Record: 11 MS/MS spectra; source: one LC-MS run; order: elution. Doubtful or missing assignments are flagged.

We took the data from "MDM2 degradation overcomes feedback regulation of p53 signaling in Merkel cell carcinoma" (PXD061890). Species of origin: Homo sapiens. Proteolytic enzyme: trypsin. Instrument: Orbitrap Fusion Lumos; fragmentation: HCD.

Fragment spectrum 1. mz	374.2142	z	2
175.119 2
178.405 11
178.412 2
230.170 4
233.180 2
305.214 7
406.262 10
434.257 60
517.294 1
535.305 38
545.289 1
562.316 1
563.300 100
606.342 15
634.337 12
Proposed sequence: no peptide assigned

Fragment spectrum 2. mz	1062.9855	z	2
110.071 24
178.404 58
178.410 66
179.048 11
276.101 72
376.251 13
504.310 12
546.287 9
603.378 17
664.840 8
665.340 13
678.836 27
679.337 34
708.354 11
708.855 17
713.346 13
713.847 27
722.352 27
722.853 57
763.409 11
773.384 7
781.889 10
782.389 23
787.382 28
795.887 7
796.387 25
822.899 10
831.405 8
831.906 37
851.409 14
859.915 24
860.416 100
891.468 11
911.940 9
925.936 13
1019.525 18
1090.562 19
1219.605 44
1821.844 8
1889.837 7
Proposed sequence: no peptide assigned

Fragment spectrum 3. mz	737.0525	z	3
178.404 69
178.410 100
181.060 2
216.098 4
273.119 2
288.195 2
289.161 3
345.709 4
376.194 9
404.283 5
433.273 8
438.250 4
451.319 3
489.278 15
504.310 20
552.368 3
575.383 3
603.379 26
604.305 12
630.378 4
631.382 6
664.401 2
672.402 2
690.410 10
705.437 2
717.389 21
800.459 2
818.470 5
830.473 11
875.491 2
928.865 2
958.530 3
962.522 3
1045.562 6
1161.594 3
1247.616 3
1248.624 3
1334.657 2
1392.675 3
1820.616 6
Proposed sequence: no reliable match

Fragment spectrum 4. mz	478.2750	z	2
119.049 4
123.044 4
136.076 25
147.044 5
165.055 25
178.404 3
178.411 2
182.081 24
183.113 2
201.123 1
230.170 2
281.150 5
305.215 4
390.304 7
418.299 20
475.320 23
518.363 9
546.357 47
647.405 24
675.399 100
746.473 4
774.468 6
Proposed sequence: no reliable match

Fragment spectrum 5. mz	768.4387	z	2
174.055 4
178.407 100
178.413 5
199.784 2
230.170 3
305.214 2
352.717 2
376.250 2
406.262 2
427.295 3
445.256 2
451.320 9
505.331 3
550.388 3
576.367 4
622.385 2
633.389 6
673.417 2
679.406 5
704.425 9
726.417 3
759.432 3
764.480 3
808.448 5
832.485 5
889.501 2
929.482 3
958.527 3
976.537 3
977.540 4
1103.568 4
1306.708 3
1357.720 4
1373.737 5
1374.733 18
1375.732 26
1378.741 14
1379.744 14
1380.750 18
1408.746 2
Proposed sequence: no reliable match

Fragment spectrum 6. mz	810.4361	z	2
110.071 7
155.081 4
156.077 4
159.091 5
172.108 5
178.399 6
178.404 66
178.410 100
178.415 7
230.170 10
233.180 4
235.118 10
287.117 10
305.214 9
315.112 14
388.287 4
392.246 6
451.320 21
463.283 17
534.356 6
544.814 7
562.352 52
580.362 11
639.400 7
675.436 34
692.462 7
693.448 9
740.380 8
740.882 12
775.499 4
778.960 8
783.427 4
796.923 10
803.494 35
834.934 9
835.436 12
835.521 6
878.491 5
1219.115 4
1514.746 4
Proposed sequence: no peptide assigned

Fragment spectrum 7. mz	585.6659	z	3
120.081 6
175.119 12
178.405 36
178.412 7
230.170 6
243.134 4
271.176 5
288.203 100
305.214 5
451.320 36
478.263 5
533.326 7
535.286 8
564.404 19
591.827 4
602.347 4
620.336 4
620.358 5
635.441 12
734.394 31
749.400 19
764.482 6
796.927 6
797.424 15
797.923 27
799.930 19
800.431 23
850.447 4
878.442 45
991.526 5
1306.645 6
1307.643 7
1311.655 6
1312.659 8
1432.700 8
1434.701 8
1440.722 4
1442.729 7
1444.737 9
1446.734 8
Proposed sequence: unknown

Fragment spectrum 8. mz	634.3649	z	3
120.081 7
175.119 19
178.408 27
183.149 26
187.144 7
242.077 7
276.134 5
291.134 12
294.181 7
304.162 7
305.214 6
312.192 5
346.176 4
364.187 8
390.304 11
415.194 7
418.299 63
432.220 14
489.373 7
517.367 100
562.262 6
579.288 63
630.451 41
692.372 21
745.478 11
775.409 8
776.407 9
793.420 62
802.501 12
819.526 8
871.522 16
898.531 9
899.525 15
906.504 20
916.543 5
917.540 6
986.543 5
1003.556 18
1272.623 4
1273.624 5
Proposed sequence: unidentified

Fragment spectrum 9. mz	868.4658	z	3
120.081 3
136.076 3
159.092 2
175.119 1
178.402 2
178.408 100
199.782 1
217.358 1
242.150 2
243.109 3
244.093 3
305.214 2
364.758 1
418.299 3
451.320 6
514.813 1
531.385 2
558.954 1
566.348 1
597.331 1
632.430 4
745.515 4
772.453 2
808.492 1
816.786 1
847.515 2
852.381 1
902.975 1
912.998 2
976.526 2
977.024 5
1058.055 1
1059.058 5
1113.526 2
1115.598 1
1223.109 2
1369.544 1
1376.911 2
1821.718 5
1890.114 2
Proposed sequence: no reliable match

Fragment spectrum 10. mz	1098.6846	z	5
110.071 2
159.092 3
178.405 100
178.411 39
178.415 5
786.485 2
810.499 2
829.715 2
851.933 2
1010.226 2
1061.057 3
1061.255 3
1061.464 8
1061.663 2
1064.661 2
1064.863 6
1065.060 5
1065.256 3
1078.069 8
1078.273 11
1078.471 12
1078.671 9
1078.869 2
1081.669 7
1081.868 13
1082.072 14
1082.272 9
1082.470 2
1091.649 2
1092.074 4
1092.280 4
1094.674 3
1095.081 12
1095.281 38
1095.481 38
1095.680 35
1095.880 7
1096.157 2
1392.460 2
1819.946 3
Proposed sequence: no reliable match

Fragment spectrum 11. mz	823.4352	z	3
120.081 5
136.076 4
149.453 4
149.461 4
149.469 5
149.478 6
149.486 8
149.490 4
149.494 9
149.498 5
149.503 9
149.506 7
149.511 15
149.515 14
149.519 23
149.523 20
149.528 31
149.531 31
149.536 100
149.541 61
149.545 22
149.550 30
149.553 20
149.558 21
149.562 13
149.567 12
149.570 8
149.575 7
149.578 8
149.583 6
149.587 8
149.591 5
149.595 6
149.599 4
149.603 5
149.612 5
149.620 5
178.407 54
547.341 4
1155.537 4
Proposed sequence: unassigned